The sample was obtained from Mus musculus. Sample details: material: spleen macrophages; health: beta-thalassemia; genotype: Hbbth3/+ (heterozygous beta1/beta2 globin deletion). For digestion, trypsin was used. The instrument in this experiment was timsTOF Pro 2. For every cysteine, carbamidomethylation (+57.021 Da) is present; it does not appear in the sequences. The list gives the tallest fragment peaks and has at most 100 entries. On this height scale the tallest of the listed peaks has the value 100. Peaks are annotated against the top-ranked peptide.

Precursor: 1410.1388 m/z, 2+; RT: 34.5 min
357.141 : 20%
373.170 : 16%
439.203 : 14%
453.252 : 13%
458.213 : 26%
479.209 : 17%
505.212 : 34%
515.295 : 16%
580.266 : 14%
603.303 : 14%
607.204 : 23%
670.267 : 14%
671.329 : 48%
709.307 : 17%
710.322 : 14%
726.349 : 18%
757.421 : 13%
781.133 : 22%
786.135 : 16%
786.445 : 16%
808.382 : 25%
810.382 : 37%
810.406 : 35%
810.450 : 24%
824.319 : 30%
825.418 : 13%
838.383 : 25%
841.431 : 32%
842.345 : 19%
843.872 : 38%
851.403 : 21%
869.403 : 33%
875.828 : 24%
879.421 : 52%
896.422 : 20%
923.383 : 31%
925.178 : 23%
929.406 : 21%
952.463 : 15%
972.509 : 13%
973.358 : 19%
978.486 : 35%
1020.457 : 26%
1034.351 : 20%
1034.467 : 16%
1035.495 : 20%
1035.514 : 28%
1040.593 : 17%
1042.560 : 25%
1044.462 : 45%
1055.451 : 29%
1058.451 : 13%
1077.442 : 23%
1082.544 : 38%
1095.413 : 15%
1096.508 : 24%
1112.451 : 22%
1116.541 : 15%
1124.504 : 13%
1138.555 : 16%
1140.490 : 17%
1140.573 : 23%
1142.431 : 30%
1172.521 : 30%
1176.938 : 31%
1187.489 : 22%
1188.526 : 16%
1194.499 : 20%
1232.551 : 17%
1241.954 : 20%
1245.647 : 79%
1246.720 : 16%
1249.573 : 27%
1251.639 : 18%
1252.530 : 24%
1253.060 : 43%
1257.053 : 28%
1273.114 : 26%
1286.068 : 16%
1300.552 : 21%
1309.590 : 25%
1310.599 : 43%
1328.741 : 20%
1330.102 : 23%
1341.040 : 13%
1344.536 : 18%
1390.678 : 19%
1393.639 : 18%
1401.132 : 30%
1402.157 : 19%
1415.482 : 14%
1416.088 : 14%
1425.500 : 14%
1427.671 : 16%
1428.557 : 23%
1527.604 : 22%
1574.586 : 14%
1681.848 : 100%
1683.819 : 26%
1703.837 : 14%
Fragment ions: y(4) 580.266, y(5) +E 709.307, y(6) +V 808.382, y(7) +A 879.421, y(8) +V 978.486, y(9) +G 1035.514, y(11) +PI 1245.647, y(21)^2 1252.530, b(6) 671.329, b(8) +EE 929.406, b(9) +E 1058.451, b(10) +E 1187.489, y(22)-17^2 1300.552, precursor-18^2 1401.132
Peptide: TTIPEEEEEEEEEPIGVAVEEERF (prob. 0.99)
Elemental formula: C120H183N27O51; Calculated monoisotopic mass: 2818.2556 Da; Precursor error: +2.6 ppm; Bond coverage: 12 of 23; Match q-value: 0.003; Source protein: Lamin-B1 (Lmnb1, P14733); Protein's organism: Mus musculus; Precursor neutral mass: 2818.263 Da; Specificity: one end was not made by the enzyme; Order taken from the database: T1-I3, P4-E6, P14-I15, E21-F24